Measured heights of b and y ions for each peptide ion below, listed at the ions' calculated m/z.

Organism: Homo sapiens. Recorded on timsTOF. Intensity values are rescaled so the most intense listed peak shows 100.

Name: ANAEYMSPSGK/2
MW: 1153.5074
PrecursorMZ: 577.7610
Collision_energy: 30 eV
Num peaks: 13
257.124 28 b3
291.166 20 y3
386.167 10 b4
388.219 100 y4
475.251 35 y5
549.230 15 b5
606.292 31 y6
680.271 18 b6
767.303 9 b7
769.355 28 y7
898.398 16 y8
969.435 39 y9
1083.478 15 y10

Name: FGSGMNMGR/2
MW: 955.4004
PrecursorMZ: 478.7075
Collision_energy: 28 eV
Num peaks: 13
205.097 3 b2
232.140 3 y2
292.129 4 b3
349.151 3 b4
363.181 10 y3
477.224 49 y4
480.191 2 b5
608.264 24 y5
665.286 56 y6
725.275 1 b7
752.318 71 y7
782.296 1 b8
809.339 100 y8

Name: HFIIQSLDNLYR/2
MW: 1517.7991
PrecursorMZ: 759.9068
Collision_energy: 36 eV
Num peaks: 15
285.135 84 b2
398.219 55 b3
511.303 56 b4
565.309 29 y4
639.361 68 b5
680.336 21 y5
726.393 53 b6
793.420 29 y6
880.452 100 y7
954.504 36 b8
1008.511 44 y8
1121.595 29 y9
1234.679 23 y10
1344.695 14 b11
1381.747 18 y11

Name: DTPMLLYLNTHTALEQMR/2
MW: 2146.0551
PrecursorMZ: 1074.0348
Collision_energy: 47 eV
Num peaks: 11
445.175 52 b4
558.259 100 b5
671.343 84 b6
848.429 77 y7
947.491 39 b8
985.488 90 y8
1061.534 39 b9
1086.536 50 y9
1200.579 97 y10
1476.726 71 y12
1589.810 84 y13

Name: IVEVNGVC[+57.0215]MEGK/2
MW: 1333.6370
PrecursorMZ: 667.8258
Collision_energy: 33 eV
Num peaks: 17
213.160 29 b2
333.177 14 y3
342.202 62 b3
441.271 39 b4
464.217 42 y4
555.314 17 b5
612.335 15 b6
624.248 44 y5
711.404 18 b7
723.316 26 y6
780.338 100 y7
871.434 25 b8
894.381 96 y8
993.449 70 y9
1002.475 13 b9
1122.492 25 y10
1221.560 13 y11

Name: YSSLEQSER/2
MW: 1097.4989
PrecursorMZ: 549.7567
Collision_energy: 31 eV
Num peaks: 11
251.103 56 b2
338.135 32 b3
391.194 39 y3
451.219 40 b4
519.252 100 y4
580.261 50 b5
648.295 81 y5
708.320 13 b6
761.379 77 y6
848.411 89 y7
935.443 62 y8

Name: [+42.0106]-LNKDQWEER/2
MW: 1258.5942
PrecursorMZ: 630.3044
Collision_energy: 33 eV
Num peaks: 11
270.145 56 b2
304.162 33 y2
433.204 64 y3
619.283 100 y4
641.325 27 b5
747.342 43 y5
862.369 53 y6
956.447 24 b7
990.464 50 y7
1085.490 59 b8
1104.507 26 y8

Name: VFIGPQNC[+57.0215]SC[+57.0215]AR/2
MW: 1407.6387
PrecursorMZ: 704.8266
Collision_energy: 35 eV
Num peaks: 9
493.219 23 y4
642.361 28 b6
653.249 64 y5
767.292 41 y6
895.351 59 y7
992.404 100 y8
1049.425 48 y9
1162.509 33 y10
1163.497 14 b10

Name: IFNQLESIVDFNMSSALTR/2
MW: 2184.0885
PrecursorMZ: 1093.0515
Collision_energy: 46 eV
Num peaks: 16
389.251 44 y3
503.261 51 b4
547.320 50 y5
616.345 65 b5
634.352 38 y6
745.388 49 b6
765.392 90 y7
832.420 41 b7
879.435 56 y8
945.504 100 b8
1044.572 49 b9
1141.531 25 y10
1159.599 64 b10
1240.599 28 y11
1440.715 32 y13
1569.758 48 y14

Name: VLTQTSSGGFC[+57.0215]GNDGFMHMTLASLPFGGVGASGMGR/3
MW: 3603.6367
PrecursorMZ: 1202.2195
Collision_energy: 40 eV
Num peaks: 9
507.234 79 y5
635.293 60 y7
791.383 84 y9
848.404 100 y10
1014.424 97 b19(2+)
1092.526 49 y12
1157.008 86 b22(2+)
1205.609 77 y13
1257.067 60 b24(2+)

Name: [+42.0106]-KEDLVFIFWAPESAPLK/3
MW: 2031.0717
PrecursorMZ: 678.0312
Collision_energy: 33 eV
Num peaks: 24
260.197 39 y2
357.250 33 y3
371.211 49 y7(2+)
387.705 49 b6(2+)
406.729 47 y8(2+)
428.287 41 y4
444.247 42 b7(2+)
499.769 38 y9(2+)
515.319 42 y5
517.781 43 b8(2+)
528.266 50 b4
610.821 29 b9(2+)
627.335 11 b5
644.361 18 y6
646.340 12 b10(2+)
741.414 100 y7
774.403 35 b6
812.451 18 y8
887.487 41 b7
998.531 23 y9
1034.556 43 b8
1145.599 19 y10
1220.635 25 b9
1291.672 16 b10

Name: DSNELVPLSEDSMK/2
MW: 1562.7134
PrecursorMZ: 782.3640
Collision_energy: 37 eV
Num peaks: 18
317.109 7 b3
365.185 3 y3
446.152 39 b4
480.212 4 y4
559.236 64 b5
609.255 5 y5
658.304 32 b6
696.287 3 y6
755.357 4 b7
809.371 4 y7
868.441 2 b8
906.424 100 y8
955.473 5 b9
1005.492 41 y9
1118.576 13 y10
1247.619 5 y11
1361.662 4 y12
1417.615 1 b13

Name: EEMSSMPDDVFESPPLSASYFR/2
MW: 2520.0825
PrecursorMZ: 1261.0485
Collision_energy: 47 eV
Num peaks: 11
390.133 48 b3
643.320 86 y5
695.237 72 b6
730.352 100 y6
1037.542 57 y9
1121.413 67 b10
1253.616 62 y11
1268.481 43 b11
1397.524 83 b12
1400.684 86 y12
1484.556 47 b13